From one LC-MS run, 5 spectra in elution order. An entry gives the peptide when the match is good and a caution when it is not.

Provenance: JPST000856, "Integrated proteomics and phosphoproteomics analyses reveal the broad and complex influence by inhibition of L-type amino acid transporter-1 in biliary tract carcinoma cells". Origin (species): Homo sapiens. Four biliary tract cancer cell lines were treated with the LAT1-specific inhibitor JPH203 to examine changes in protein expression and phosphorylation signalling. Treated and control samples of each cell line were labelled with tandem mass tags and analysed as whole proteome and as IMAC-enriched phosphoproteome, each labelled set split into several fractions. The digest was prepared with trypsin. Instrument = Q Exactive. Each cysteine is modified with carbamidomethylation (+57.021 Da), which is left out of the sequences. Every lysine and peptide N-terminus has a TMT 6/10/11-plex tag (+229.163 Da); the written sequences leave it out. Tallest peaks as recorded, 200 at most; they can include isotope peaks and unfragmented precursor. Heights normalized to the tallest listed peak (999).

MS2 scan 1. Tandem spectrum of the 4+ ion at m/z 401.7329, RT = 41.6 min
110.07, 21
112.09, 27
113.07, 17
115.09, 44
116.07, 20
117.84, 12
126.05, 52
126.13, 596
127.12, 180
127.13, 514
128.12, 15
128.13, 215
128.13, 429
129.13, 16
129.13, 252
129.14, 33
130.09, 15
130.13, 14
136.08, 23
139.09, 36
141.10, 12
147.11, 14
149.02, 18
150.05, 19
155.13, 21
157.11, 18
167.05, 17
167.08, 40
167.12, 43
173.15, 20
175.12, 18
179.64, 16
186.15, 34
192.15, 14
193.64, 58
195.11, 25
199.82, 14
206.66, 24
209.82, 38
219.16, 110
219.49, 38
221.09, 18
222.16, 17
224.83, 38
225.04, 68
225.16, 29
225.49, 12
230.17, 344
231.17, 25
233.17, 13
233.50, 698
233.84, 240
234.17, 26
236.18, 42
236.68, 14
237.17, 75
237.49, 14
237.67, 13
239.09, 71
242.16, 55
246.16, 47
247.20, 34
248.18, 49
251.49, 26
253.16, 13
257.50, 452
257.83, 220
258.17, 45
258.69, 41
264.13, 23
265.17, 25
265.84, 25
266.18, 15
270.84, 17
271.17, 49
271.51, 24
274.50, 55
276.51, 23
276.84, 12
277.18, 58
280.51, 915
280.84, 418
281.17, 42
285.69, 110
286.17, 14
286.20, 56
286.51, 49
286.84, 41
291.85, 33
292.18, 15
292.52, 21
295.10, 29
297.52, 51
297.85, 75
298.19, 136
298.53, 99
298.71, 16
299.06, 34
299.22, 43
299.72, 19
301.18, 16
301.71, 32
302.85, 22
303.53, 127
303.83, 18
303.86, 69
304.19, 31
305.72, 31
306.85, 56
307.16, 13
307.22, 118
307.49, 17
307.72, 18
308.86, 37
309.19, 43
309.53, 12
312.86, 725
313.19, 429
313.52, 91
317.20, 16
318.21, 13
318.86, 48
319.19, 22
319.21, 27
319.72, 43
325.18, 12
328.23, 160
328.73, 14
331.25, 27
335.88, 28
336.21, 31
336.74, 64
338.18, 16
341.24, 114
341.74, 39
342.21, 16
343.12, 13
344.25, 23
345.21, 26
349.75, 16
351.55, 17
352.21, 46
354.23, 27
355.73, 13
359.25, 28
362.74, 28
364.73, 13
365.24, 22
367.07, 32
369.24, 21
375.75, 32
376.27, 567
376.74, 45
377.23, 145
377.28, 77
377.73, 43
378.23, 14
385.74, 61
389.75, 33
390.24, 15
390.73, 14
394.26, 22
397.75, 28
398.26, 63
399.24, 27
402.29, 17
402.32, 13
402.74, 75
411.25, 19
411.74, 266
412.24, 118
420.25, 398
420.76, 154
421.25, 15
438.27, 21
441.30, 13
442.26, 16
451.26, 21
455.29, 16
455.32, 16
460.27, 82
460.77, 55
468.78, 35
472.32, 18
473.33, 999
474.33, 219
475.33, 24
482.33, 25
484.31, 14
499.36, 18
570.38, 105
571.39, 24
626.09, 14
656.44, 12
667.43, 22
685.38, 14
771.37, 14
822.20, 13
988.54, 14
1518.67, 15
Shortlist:
- RLRDS[+79.9663]PPPK 99%
Formula: C62[13C]8H121N18[15N]2O20P
Calculated monoisotopic mass: 1602.9013 Da
Precursor error: +0.8 ppm
From protein: Serine/threonine-protein kinase PAK 6 (PAK6, Q9NQU5)
Species: Homo sapiens
Peak identities: 376.27 = y1, 473.33 = y2, 237.17 = y2^2+, 570.38 = y3, 285.69 = y3^2+, 667.43 = y4, 193.64 = b1^2+, 499.36 = b2, 328.23 = b3^2+, 219.16 = b3^3+, 385.74 = b4^2+, 257.50 = b4^3+, 359.25 = y1-17, 455.32 = y2-18, 277.18 = y3-17^2+, 482.33 = b2-17, 319.72 = b3-17^2+, 376.74 = b4-18^2+, 377.23 = b4-17^2+, 420.25 = b5-98^2+, 468.78 = b6-98^2+, 112.09 = R-17 immonium, 230.17 = tag ion, 126.13 = reporter ion, 127.12 = reporter ion, 127.13 = reporter ion, 128.12 = reporter ion, 128.13 = reporter ion, 128.13 = reporter ion, 129.13 = reporter ion, 129.13 = reporter ion, 129.14 = reporter ion, 130.13 = reporter ion, 219.49 = b3^3+ isotope, 231.17 = tag ion isotope, 237.67 = y2^2+ isotope, 257.83 = b4^3+ isotope, 258.17 = b4^3+ 2nd isotope, 286.20 = y3^2+ isotope, 328.73 = b3^2+ isotope, 377.28 = y1 isotope, 377.73 = b4-17^2+ isotope, 420.76 = b5-98^2+ isotope, 421.25 = b5-98^2+ 2nd isotope, 474.33 = y2 isotope, 475.33 = y2 2nd isotope, 571.39 = y3 isotope

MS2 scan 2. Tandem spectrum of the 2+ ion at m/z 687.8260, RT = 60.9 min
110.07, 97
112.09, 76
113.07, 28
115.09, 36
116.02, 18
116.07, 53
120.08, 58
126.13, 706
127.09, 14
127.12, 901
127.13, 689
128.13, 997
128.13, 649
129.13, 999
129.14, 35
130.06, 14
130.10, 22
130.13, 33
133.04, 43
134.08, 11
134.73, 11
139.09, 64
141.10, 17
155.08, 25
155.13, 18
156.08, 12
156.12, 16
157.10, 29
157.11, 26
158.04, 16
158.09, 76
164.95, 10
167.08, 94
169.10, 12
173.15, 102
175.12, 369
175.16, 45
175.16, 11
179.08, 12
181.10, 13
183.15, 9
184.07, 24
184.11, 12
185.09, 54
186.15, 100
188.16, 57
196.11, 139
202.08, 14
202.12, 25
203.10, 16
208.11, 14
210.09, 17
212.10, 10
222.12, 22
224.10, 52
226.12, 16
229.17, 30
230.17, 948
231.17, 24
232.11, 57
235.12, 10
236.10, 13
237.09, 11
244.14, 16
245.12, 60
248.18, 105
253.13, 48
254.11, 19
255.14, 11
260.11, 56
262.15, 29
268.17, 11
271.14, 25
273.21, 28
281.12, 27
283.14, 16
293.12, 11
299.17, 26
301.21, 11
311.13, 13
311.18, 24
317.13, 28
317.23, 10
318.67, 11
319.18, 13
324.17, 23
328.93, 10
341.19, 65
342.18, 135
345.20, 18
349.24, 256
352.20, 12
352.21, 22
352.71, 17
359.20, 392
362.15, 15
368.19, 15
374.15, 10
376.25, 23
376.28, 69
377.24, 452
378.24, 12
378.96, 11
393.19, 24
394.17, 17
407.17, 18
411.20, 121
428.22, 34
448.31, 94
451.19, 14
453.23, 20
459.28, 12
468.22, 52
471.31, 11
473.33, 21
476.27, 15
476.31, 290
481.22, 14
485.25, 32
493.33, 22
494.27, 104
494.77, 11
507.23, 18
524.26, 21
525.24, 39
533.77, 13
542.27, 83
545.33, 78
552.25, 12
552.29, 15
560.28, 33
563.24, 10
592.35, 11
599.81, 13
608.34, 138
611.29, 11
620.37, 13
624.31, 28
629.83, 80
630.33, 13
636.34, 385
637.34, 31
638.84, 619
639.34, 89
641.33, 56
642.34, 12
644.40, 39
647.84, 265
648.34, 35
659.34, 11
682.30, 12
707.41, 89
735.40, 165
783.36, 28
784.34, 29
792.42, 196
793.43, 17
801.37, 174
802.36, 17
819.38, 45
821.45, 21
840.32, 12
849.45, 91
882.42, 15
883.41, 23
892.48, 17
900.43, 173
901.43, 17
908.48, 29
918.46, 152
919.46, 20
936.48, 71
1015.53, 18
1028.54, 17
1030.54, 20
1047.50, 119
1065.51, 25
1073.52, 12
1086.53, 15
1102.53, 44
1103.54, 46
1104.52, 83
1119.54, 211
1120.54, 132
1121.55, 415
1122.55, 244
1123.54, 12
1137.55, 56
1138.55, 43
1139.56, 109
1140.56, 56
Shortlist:
- FVCVGGS[+79.9663]PSR 99%
Formula: C53[13C]4H93N15[15N]O19PS
Calculated monoisotopic mass: 1373.6366 Da
Precursor error: +0.6 ppm
From protein: Uridine phosphorylase 1 (UPP1, Q16831)
Species: Homo sapiens
Peak identities: 175.12 = y1, 262.15 = y2, 359.20 = y3, 377.24 = b1, 476.31 = b2, 636.34 = b3, 735.40 = b4, 792.42 = b5, 849.45 = b6, 157.11 = y1-18, 158.09 = y1-17, 244.14 = y2-18, 245.12 = y2-17, 341.19 = y3-18, 342.18 = y3-17, 428.22 = y4-98, 485.25 = y5-98, 542.27 = y6-98, 641.33 = y7-98, 801.37 = y8-98, 900.43 = y9-98, 918.46 = b7-98, 1015.53 = b8-98, 349.24 = a1, 448.31 = a2, 608.34 = a3, 707.41 = a4, 821.45 = a6, 638.84 = parent-98^2+, 157.10 = internal VG, 167.08 = internal PS-18, 185.09 = internal PS, 232.11 = internal VC-28, 260.11 = internal VC, 317.13 = internal CVG, 374.15 = internal CVGG, 112.09 = R-17 immonium, 120.08 = F immonium, 133.04 = C(cam) immonium, 230.17 = tag ion, 126.13 = reporter ion, 127.12 = reporter ion, 127.13 = reporter ion, 128.13 = reporter ion, 128.13 = reporter ion, 129.13 = reporter ion, 129.14 = reporter ion, 130.13 = reporter ion, 231.17 = tag ion isotope, 378.24 = b1 isotope, 637.34 = b3 isotope, 639.34 = parent-98^2+ isotope, 642.34 = y7-98 isotope, 793.43 = b5 isotope, 802.36 = y8-98 isotope, 901.43 = y9-98 isotope, 919.46 = b7-98 isotope

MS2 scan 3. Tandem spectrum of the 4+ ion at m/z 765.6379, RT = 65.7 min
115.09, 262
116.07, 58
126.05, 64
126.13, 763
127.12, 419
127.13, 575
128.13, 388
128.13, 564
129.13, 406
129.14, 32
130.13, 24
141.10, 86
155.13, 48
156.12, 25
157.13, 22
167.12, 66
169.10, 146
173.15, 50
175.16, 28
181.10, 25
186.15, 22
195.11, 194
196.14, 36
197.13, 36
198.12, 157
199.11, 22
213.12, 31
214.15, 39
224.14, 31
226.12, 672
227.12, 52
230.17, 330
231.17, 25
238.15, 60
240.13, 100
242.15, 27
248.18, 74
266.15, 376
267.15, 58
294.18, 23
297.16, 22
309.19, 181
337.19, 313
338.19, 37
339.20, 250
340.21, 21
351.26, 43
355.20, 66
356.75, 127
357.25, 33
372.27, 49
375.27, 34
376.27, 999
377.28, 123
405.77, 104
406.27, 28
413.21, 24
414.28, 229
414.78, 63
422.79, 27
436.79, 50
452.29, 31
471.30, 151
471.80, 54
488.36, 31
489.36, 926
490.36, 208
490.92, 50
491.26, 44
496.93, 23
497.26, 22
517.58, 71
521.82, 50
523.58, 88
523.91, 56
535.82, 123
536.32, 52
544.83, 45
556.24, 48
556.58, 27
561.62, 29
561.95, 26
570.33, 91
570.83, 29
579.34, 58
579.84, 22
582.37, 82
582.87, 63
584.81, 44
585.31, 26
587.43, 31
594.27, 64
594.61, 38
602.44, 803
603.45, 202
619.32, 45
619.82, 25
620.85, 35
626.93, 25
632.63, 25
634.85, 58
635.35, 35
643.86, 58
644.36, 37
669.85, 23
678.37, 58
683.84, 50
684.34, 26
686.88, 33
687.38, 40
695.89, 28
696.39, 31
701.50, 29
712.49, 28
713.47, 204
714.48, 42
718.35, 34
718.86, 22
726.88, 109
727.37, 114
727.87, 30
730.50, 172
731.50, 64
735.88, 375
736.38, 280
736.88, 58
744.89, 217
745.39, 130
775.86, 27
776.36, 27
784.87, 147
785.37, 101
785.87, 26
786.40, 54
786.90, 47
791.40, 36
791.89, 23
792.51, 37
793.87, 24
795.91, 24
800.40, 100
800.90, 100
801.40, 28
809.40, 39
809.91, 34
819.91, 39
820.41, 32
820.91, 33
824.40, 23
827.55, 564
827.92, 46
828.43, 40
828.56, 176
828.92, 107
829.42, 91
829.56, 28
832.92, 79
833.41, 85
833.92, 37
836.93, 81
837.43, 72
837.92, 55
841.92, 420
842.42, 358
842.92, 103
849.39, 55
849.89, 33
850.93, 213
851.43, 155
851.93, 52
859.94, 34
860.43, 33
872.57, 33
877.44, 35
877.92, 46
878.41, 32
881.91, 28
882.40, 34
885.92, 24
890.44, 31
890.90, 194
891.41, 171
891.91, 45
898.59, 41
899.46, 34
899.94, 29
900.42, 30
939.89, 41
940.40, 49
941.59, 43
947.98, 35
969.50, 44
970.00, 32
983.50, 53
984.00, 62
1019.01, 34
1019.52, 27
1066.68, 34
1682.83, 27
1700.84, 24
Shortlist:
- KRES[+79.9663]ESESDET[+79.9663]PPAAPQLIK 55%
- KRES[+79.9663]ESES[+79.9663]DETPPAAPQLIK 20%
- KRES[+79.9663]ES[+79.9663]ESDETPPAAPQLIK 15%
The site of the modification is ambiguous.
From protein: H/ACA ribonucleoprotein complex subunit DKC1 (DKC1, O60832)
Species: Homo sapiens
Peak identities under the best match: 376.27 = y1, 489.36 = y2, 602.44 = y3, 730.50 = y4, 827.55 = y5, 414.28 = y5^2+, 898.59 = y6, 1066.68 = y8, 582.37 = y9^2+, 587.43 = b1, 372.27 = b2^2+, 872.57 = b3, 436.79 = b3^2+, 584.81 = b5^2+, 793.87 = b9^2+, 712.49 = y4-18, 713.47 = y4-17, 405.77 = y5-17^2+, 786.40 = y12-17^2+, 941.59 = b4-98, 471.30 = b4-98^2+, 535.82 = b5-98^2+, 579.34 = b6-98^2+, 619.32 = b6-18^2+, 643.86 = b7-98^2+, 683.84 = b7-18^2+, 687.38 = b8-98^2+, 744.89 = b9-98^2+, 784.87 = b9-18^2+, 809.40 = b10-98^2+, 849.39 = b10-18^2+, 939.89 = b11-18^2+, 141.10 = internal PA-28, 167.12 = internal PP-28, 169.10 = internal PA, 195.11 = internal PP, 198.12 = internal PQ-28, 214.15 = internal QL-28, 226.12 = internal PQ, 240.13 = internal PAA, 242.15 = internal QL, 266.15 = internal PPA, 297.16 = internal APQ, 337.19 = internal PPAA, 339.20 = internal PQL, 452.29 = internal PQLI, 230.17 = tag ion, 126.13 = reporter ion, 127.12 = reporter ion, 127.13 = reporter ion, 128.13 = reporter ion, 128.13 = reporter ion, 129.13 = reporter ion, 129.14 = reporter ion, 130.13 = reporter ion, 227.12 = internal PQ isotope, 231.17 = tag ion isotope, 267.15 = internal PPA isotope, 338.19 = internal PPAA isotope, 340.21 = internal PQL isotope, 377.28 = y1 isotope, 406.27 = y5-17^2+ isotope, 414.78 = y5^2+ isotope, 471.80 = b4-98^2+ isotope, 490.36 = y2 isotope, 536.32 = b5-98^2+ isotope, 579.84 = b6-98^2+ isotope, 582.87 = y9^2+ isotope, 585.31 = b5^2+ isotope, 603.45 = y3 isotope, 619.82 = b6-18^2+ isotope, 644.36 = b7-98^2+ isotope, 684.34 = b7-18^2+ isotope, 714.48 = y4-17 isotope, 731.50 = y4 isotope, 745.39 = b9-98^2+ isotope, 785.37 = b9-18^2+ isotope, 785.87 = b9-18^2+ 2nd isotope, 786.90 = y12-17^2+ isotope, 809.91 = b10-98^2+ isotope, 828.56 = y5 isotope, 829.56 = y5 2nd isotope, 849.89 = b10-18^2+ isotope, 940.40 = b11-18^2+ isotope

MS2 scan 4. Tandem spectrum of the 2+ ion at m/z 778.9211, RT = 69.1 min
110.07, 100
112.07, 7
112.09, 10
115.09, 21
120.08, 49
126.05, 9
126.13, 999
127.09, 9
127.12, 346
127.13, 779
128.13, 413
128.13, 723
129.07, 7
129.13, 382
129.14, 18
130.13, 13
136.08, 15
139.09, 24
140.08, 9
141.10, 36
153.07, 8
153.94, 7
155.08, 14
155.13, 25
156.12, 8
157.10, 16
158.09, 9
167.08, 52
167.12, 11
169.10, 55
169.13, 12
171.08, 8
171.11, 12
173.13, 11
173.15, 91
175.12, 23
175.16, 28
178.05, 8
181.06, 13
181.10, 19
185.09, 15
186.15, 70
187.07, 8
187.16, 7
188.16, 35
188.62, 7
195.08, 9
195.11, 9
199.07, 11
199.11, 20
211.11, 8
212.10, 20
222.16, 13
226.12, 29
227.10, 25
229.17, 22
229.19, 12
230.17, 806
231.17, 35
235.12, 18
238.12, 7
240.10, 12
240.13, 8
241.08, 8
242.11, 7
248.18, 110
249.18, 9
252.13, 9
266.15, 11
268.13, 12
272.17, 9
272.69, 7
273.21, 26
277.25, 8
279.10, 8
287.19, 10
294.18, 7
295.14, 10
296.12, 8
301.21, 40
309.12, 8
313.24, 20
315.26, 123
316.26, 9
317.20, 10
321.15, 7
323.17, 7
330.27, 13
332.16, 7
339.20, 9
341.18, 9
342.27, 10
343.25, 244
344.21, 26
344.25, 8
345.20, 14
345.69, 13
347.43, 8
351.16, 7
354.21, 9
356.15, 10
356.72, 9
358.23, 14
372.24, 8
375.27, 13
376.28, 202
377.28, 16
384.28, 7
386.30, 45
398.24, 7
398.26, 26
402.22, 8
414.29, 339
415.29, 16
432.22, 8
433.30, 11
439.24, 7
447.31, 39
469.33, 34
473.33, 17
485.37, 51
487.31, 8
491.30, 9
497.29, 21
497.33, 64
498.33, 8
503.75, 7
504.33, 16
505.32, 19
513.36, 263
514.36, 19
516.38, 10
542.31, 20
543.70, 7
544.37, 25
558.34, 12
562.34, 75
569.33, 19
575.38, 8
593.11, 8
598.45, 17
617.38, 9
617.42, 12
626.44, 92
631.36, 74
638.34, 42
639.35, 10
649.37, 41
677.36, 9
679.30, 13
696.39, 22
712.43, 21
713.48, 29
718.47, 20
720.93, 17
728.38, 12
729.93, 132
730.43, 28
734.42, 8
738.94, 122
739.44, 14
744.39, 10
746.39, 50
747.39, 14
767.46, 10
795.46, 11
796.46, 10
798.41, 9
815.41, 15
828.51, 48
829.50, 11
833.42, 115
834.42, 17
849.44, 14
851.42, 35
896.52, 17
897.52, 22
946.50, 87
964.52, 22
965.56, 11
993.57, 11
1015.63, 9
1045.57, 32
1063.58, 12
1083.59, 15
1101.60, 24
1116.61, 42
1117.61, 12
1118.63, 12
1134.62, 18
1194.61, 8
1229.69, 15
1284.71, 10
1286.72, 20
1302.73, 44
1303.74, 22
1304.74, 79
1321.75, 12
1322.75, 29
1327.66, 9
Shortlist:
- LAVISDS[+79.9663]GEK 98%
Formula: C59[13C]8H116N13[15N]2O24P
Calculated monoisotopic mass: 1555.8264 Da
Precursor error: +0.8 ppm
From protein: Histone-lysine N-methyltransferase 2A (KMT2A, Q03164)
Species: Homo sapiens
Peak identities: 376.28 = y1, 505.32 = y2, 562.34 = y3, 343.25 = b1, 414.29 = b2, 513.36 = b3, 626.44 = b4, 713.48 = b5, 828.51 = b6, 487.31 = y2-18, 631.36 = y4-98, 746.39 = y5-98, 833.42 = y6-98, 946.50 = y7-98, 1045.57 = y8-98, 1116.61 = y9-98, 897.52 = b7-98, 1083.59 = b9-98, 315.26 = a1, 386.30 = a2, 485.37 = a3, 598.45 = a4, 729.93 = parent-98^2+, 171.11 = internal AV, 187.07 = internal GE, 230.17 = tag ion, 126.13 = reporter ion, 127.12 = reporter ion, 127.13 = reporter ion, 128.13 = reporter ion, 128.13 = reporter ion, 129.13 = reporter ion, 129.14 = reporter ion, 130.13 = reporter ion, 231.17 = tag ion isotope, 316.26 = a1 isotope, 377.28 = y1 isotope, 415.29 = b2 isotope, 514.36 = b3 isotope, 730.43 = parent-98^2+ isotope, 747.39 = y5-98 isotope, 829.50 = b6 isotope, 834.42 = y6-98 isotope, 1117.61 = y9-98 isotope

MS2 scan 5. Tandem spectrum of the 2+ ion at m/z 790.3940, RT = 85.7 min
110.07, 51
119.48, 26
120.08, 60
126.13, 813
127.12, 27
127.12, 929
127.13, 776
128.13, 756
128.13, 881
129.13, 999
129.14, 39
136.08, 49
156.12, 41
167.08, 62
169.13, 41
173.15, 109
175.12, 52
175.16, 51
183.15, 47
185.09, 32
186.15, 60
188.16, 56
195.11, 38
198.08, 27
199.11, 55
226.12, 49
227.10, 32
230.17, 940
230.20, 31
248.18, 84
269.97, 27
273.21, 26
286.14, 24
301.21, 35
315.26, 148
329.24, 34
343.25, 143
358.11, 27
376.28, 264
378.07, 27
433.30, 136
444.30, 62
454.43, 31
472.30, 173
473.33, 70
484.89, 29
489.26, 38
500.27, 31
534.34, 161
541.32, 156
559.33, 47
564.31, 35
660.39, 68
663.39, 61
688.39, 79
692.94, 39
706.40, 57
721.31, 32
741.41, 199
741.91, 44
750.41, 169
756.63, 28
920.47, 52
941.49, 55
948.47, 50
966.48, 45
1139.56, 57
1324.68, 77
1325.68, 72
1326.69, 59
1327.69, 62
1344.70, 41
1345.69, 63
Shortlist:
- LES[+79.9663]FMETGK 99%
Formula: C61[13C]8H113N12[15N]2O23PS
Calculated monoisotopic mass: 1578.7770 Da
Precursor error: -2.3 ppm
From protein: Interferon-inducible double-stranded RNA-dependent protein kinase activator A (PRKRA, O75569)
Species: Homo sapiens
Peak identities: 376.28 = y1, 433.30 = y2, 534.34 = y3, 663.39 = y4, 941.49 = y6, 343.25 = b1, 472.30 = b2, 1139.56 = y8-98, 541.32 = b3-98, 688.39 = b4-98, 948.47 = b6-98, 315.26 = a1, 444.30 = a2, 741.41 = parent-98^2+, 120.08 = F immonium, 230.17 = tag ion, 126.13 = reporter ion, 127.12 = reporter ion, 127.12 = reporter ion, 127.13 = reporter ion, 128.13 = reporter ion, 128.13 = reporter ion, 129.13 = reporter ion, 129.14 = reporter ion, 741.91 = parent-98^2+ isotope